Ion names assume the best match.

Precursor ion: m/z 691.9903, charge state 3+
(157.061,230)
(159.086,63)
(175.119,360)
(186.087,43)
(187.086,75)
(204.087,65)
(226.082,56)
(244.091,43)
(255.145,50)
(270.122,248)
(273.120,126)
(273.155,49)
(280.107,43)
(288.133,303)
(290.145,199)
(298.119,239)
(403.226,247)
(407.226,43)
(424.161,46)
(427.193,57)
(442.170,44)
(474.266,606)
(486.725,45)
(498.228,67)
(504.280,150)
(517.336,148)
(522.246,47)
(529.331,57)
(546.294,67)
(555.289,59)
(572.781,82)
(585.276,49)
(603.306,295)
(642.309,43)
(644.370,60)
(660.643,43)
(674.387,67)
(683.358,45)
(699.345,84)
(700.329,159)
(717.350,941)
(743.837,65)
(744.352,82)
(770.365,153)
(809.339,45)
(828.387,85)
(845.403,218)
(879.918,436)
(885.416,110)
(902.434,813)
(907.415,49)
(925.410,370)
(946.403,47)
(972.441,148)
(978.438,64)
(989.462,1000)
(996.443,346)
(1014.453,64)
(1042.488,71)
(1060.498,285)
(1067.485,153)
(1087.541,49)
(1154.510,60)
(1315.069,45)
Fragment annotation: 175.119 is y1; 290.145 is y2; 403.226 is y3; 474.266 is y4; 603.306 is y5; 717.350 is y6; 845.403 is y7; 902.434 is y8; 989.462 is y9; 1060.498 is y10; 743.837 is y16(2+); 879.918 is y19(2+); 1014.453 is b11; 273.120 is y2-NH3; 699.345 is y6-H2O; 700.329 is y6-NH3; 828.387 is y7-NH3; 885.416 is y8-NH3; 972.441 is y9-NH3; 486.725 is y9-NH3(2+); 1042.488 is y10-H2O; 522.246 is y10-NH3(2+); 298.119 is b2-H2O; 442.170 is b4-H2O; 925.410 is b10-H2O; 996.443 is b11-H2O; 1067.485 is b12-H2O; 1154.510 is b13-H2O; 288.133 is a2; 186.087 is internal GQ; 226.082 is internal NE-H2O; 244.091 is internal NE; 255.145 is internal GSK-H2O; 273.155 is internal GSK; 427.193 is internal PGSGGA
Ranking:
* EWGSKPGSGGAASGQNEAIDR (confident, 99%)
Chemical formula: C85H132N28O33
Calculated mass: 2072.9512 Da
Mass error: -1.0 ppm
Bond coverage: 12 of 20
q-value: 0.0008

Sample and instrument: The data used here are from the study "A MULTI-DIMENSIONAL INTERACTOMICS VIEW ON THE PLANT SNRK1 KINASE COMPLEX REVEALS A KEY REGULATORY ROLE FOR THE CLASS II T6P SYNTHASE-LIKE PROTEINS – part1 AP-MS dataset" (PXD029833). Species of origin: Arabidopsis thaliana. Peptides were generated by digestion with trypsin.